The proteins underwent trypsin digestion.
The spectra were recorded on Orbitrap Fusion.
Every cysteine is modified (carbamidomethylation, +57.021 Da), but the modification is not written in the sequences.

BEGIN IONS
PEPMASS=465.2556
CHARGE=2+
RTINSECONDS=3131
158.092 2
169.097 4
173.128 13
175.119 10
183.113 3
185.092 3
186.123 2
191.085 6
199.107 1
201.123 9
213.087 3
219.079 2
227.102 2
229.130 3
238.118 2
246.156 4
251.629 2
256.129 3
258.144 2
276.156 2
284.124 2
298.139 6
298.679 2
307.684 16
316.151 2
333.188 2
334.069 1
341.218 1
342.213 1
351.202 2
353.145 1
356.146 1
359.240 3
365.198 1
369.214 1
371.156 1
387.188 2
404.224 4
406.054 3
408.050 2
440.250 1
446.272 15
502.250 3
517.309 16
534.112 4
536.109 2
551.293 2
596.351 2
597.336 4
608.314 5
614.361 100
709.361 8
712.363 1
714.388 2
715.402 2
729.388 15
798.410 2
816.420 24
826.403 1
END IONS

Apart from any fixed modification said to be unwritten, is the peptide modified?
Negative.

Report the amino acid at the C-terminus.
R = arginine.

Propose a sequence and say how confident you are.
1. ISDPASIAR | 99%

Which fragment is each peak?
y1 = 175.119, y2 = 246.156, y3 = 359.240, y4 = 446.272, y5 = 517.309, y6 = 614.361, y6++ = 307.684, y7 = 729.388, y7++ = 365.198, y8 = 816.420, b2 = 201.123, b3 = 316.151, y1-NH3 = 158.092, y2-NH3 = 229.130, y3-NH3 = 342.213, y6-H2O = 596.351, y6-NH3 = 597.336, y6-H2O++ = 298.679, y7-NH3 = 712.363, y8-H2O = 798.410, b2-H2O = 183.113, b3-H2O = 298.139, a2 = 173.128, PA internal = 169.097, DP-CO internal = 185.092, DP internal = 213.087, PAS-H2O internal = 238.118, PAS internal = 256.129, DPA internal = 284.124, PASI internal = 369.214, SDPA internal = 371.156, PASIA internal = 440.250

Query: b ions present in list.
b2 and b3.